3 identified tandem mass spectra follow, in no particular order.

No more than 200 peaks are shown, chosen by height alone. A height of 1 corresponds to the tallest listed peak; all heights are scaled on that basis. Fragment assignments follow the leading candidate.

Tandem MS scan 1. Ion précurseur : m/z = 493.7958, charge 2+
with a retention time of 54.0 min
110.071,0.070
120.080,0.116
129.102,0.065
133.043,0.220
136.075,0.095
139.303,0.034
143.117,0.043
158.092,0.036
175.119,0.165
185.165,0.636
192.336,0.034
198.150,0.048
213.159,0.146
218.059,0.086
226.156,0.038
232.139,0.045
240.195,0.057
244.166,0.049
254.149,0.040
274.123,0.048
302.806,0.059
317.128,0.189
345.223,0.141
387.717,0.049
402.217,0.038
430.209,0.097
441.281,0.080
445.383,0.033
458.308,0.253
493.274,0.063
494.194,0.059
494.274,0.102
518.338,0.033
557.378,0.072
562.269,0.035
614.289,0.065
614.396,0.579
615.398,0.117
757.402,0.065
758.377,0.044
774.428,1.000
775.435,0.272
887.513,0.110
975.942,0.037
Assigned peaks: 133.043 is imm C(cam), 158.092 is y1-NH3, 175.119 is y1, 185.165 is a2, 213.159 is b2, 218.059 is int C(+57.02)G, 274.123 is int LC(+57.02), 317.128 is int C(+57.02)GV, 345.223 is y3, 387.717 is y7^2, 402.217 is a4, 430.209 is b4, 441.281 is y4-NH3, 458.308 is y4, 557.378 is y5, 614.396 is y6, 615.398 is y6 iso1, 757.402 is y7-NH3, 774.428 is y7, 775.435 is y7 iso1, 887.513 is y8
Peptide: VLC(+57.02)GVLGLR - confident, 98%

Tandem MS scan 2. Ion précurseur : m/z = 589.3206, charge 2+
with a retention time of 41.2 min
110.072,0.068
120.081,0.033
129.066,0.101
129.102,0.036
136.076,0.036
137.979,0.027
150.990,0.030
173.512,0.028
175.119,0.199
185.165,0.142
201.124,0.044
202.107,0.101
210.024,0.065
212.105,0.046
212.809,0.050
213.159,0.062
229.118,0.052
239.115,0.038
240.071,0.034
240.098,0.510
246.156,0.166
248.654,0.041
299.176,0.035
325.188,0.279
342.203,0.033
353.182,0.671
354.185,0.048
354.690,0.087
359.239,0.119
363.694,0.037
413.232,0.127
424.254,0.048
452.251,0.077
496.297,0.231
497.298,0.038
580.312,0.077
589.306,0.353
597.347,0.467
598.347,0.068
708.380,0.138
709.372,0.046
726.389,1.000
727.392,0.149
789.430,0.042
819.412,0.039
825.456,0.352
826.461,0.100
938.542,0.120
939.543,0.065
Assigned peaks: 110.072 is imm H, 175.119 is y1, 185.165 is int LV-CO, 201.124 is int VE-CO, 212.105 is a2, 213.159 is int LV, 229.118 is int VE, 239.115 is int TH, 240.098 is b2, 246.156 is y2, 299.176 is y5^2, 325.188 is a3, 342.203 is int LVE, 353.182 is b3, 354.185 is b3 iso1, 354.690 is y6-H2O^2, 359.239 is y3, 363.694 is y6^2, 413.232 is y7^2, 424.254 is a4, 452.251 is b4, 496.297 is y4, 497.298 is y4 iso1, 580.312 is precursor-H2O^2, 597.347 is y5, 598.347 is y5 iso1, 708.380 is y6-H2O, 726.389 is y6, 727.392 is y6 iso1, 825.456 is y7, 826.461 is y7 iso1, 938.542 is y8, 939.543 is y8 iso1
Peptide: (-17.03)-QQLVETHLAR - confident, 99%

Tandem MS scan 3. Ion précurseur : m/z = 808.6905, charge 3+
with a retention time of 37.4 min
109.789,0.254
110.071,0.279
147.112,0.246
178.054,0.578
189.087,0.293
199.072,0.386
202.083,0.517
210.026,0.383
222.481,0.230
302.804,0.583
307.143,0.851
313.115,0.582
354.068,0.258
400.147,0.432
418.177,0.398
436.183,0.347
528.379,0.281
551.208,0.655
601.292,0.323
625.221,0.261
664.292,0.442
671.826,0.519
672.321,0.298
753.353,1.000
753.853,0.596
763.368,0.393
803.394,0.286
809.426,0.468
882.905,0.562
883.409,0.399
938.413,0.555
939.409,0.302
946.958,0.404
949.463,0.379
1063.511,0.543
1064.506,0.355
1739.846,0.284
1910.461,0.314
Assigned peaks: 110.071 is imm H, 147.112 is y1, 189.087 is a2, 199.072 is b2-H2O, 202.083 is int SN, 307.143 is y2, 313.115 is b3-H2O, 400.147 is b4-H2O, 418.177 is y3-H2O, 436.183 is y3, 551.208 is y4, 664.292 is y5, 671.826 is y12^2, 753.353 is y13^2, 753.853 is y13^2 iso1, 763.368 is y6, 882.905 is y15^2, 883.409 is y15^2 iso1, 938.413 is y16-NH3^2, 949.463 is y8, 1063.511 is y9, 1064.506 is y9 iso1
Peptide: ESNSNQC(+57.02)VYAAHNSVVIDEC(+57.02)K - confident, 99%

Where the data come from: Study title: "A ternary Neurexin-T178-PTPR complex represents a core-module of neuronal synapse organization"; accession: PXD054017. The study's record names Mus musculus and Rattus norvegicus. Multi-epitope affinity purifications with many antibodies against synaptic proteins, using solubilized mouse brain membranes, were analysed by label-free MS to map trans-synaptic protein networks; IgG and target-knockout APs serve as negative controls. Knockdown of the tetraspanin T178B in cultured neurons tested its role in the Neurexin-T178-PTPR core module. The proteins had been digested by trypsin.